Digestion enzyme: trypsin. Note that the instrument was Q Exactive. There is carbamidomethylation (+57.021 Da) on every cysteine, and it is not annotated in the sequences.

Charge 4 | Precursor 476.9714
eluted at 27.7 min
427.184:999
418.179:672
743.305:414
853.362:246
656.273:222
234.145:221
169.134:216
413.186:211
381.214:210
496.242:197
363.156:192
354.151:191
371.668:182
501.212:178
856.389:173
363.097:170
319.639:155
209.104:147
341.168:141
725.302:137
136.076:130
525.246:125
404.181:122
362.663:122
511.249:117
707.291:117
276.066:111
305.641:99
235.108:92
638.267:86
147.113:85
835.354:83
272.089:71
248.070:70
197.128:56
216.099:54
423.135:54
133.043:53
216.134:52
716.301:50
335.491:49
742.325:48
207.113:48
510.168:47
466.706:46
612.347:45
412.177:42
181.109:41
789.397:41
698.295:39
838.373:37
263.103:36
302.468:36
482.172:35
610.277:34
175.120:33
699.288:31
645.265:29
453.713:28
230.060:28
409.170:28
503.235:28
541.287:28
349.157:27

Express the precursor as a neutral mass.
Subtract 1.00728 from the m/z and multiply the result by 4: 1903.856 Da.

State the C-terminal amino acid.
The residue is lysine (K).

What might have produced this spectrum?
HAYEHSQPVLSCDFSK (99%)

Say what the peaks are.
[(147.113, "y(1)"), (234.145, "y(2)"), (381.214, "y(3)"), (496.242, "y(4)"), (656.273, "y(5)"), (743.305, "y(6)"), (856.389, "y(7)"), (209.104, "b(2)"), (501.212, "b(4)"), (638.267, "b(5)"), (319.639, "b(5)++"), (725.302, "b(6)"), (363.156, "b(6)++"), (853.362, "b(7)"), (427.184, "b(7)++"), (525.246, "b(9)++"), (216.134, "y(2)-H2O"), (838.373, "y(7)-H2O"), (707.291, "b(6)-H2O"), (835.354, "b(7)-H2O"), (418.179, "b(7)-H2O++"), (466.706, "b(8)-H2O++"), (181.109, "a(2)"), (610.277, "a(5)"), (169.134, "internal PV-CO"), (197.128, "internal PV"), (207.113, "internal AY-CO"), (216.099, "internal SQ"), (230.060, "internal SC-H2O"), (235.108, "internal AY"), (248.070, "internal SC"), (263.103, "internal DF"), (276.066, "internal CD"), (363.097, "internal SCD"), (423.135, "internal CDF"), (510.168, "internal SCDF"), (133.043, "imm. C(cam)"), (136.076, "imm. Y")]

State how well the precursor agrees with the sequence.
Calculation gives m/z 476.9704, hence an error of +2.2 ppm.

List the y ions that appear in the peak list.
y1, y2, y3, y4, y5, y6 and y7.